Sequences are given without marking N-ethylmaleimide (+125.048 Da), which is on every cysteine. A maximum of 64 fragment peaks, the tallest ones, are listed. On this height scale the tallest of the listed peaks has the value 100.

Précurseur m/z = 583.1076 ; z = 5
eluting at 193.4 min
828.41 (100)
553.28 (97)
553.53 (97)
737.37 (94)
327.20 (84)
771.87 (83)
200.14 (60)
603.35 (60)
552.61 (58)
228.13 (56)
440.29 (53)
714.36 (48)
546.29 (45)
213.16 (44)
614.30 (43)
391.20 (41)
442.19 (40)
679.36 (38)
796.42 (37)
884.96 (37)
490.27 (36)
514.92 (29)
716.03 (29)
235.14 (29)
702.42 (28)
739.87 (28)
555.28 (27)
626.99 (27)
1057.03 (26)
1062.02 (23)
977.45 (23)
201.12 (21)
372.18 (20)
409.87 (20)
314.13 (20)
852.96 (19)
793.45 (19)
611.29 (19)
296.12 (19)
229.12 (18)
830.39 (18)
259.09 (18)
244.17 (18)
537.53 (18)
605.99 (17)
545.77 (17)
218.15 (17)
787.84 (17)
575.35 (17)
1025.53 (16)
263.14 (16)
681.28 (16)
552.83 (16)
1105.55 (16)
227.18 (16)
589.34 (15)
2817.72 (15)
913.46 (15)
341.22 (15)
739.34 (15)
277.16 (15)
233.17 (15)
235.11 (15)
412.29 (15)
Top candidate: VINIYVPSEQIIDTVHLFHM[Oxidation]PHHR, 99%
Mods: oxidation on M20 | Bond coverage: 15 of 23 | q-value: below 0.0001 | Protein: PAN2-PAN3 deadenylation complex catalytic subunit PAN2 (PAN2, A1Z7K9) | Residues: 1151-1174 | Measured neutral mass: 2910.502 Da
Fragment annotation: 200.14 [internal-IN-CO], 201.12 [internal-TV], 213.16 [b2], 227.18 [internal-II], 228.13 [internal-IN], 229.12 [internal-ID], 235.14 [internal-YV-CO], 263.14 [internal-YV], 277.16 [internal-IY], 296.12 [internal-PSE-H2O], 314.13 [internal-PSE], 327.20 [b3], 341.22 [internal-INI], 372.18 [internal-PHH], 391.20 [internal-NIY], 409.87 [y9+++], 412.29 [a4], 440.29 [b4], 442.19 [internal-PSEQ], 490.27 [internal-NIYV], 514.92 [y12+++], 545.77 [y8++], 546.29 [y4], 552.61 [y13+++], 555.28 [internal-PSEQI], 575.35 [a5], 603.35 [b5], 614.30 [y9++], 702.42 [b6], 714.36 [y11++], 737.37 [y18+++], 739.87 [y12-CH4SO++], 771.87 [y12++], 796.42 [y13-CH4SO++], 828.41 [y13++], 830.39 [y6], 852.96 [y14-CH4SO++], 884.96 [y14++], 913.46 [y7-CH4SO], 977.45 [y7], 1057.03 [y17++], 1105.55 [y18++]

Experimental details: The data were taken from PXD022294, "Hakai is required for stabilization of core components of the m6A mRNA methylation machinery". Sample organism: Drosophila melanogaster. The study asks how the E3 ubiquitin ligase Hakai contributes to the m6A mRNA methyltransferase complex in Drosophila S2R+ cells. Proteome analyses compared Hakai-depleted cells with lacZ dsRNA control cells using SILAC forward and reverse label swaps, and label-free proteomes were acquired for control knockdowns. The proteins underwent trypsin digestion. Mass spectrometer Q Exactive Plus, fragmentation HCD.